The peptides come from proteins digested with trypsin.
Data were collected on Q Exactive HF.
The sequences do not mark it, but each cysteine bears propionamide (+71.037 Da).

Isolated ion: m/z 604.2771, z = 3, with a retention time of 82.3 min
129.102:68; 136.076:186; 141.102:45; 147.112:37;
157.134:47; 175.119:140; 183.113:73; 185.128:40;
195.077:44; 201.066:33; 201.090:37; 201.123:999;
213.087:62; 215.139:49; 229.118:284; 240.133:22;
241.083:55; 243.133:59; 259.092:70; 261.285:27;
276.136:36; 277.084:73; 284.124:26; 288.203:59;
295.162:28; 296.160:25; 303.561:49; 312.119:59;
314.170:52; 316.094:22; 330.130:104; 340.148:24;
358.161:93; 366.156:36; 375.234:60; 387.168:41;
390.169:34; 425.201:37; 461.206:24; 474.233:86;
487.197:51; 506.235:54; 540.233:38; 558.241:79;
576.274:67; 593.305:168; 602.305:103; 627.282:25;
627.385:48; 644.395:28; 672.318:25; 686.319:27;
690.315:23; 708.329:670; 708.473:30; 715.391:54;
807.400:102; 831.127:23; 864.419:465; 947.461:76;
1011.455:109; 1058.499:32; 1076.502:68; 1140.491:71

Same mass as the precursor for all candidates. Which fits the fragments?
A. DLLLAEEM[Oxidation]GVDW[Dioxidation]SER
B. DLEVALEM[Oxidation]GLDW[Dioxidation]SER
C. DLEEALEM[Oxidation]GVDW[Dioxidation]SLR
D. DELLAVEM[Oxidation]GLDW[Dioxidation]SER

(C)
Ion types: b and y; matched: 2 for A, 3 for B, 14 for C and 2 for D.

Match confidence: 90%
Labelled peaks:
157.13: internal-AL-CO
175.12: y1
185.13: internal-AL
201.12: a2
215.14: internal-LE-CO
229.12: b2
241.08: internal-EE-H2O
243.13: internal-LE
259.09: internal-EE
277.08: internal-EM[Oxidation]
288.20: y2
296.16: internal-EAL-H2O
312.12: internal-EEA-H2O
314.17: internal-EAL
330.13: internal-EEA
340.15: b3-H2O
358.16: b3
375.23: y3
390.17: internal-LEM[Oxidation]
461.21: internal-ALEM[Oxidation]
474.23: y8-CH4SO^2
487.20: b4
506.24: y8^2
540.23: b5-H2O
558.24: b5
576.27: y4-NH3
593.31: y4
690.32: y5-H2O
708.33: y5
807.40: y6
864.42: y7
947.46: y8-CH4SO
1011.46: y8
1076.50: y9-CH4SO
1140.49: y9